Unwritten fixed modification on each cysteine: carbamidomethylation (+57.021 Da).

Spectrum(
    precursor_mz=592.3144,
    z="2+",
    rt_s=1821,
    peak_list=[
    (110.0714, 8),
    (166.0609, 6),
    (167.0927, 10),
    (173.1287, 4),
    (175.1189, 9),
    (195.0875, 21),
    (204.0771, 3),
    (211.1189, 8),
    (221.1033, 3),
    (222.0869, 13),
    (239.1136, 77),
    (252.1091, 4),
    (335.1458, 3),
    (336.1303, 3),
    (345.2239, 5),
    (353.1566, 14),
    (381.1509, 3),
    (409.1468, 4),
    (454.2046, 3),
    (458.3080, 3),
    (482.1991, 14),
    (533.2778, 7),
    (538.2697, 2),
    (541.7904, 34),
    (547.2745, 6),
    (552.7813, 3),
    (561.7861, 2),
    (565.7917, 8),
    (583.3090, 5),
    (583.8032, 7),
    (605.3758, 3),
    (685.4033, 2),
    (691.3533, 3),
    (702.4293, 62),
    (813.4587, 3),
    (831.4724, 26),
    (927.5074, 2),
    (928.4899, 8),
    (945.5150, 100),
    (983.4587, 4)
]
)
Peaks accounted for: 175.1189 (y1) | 345.2239 (y3) | 458.3080 (y4) | 605.3758 (y5) | 702.4293 (y6) | 831.4724 (y7) | 945.5150 (y8) | 541.7904 (y9 2+) | 239.1136 (b2) | 353.1566 (b3) | 482.1991 (b4) | 685.4033 (y6-NH3) | 813.4587 (y7-H2O) | 927.5074 (y8-H2O) | 928.4899 (y8-NH3) | 533.2778 (y9-NH3 2+) | 221.1033 (b2-H2O) | 335.1458 (b3-H2O) | 336.1303 (b3-NH3) | 211.1189 (a2) | 454.2046 (a4) | 583.3090 (parent-H2O 2+) | 583.8032 (parent-NH3 2+) | 252.1091 (internal-HN) | 381.1509 (internal-HNE) | 110.0714 (immonium H)
Interpretation: THNEPFLAVR - very high
Modifications: none; Calculated mass: 1182.6146 Da; Error: -0.3 ppm; Explained intensity: 82%; Bond coverage: 8 of 9; Measured neutral mass: 1182.614 Da; Residues the ladder does not order: A8-V9

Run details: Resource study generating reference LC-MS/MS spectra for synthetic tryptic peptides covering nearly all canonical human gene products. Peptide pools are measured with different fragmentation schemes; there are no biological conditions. Fragmentation by HCD. Source: synthetic peptides.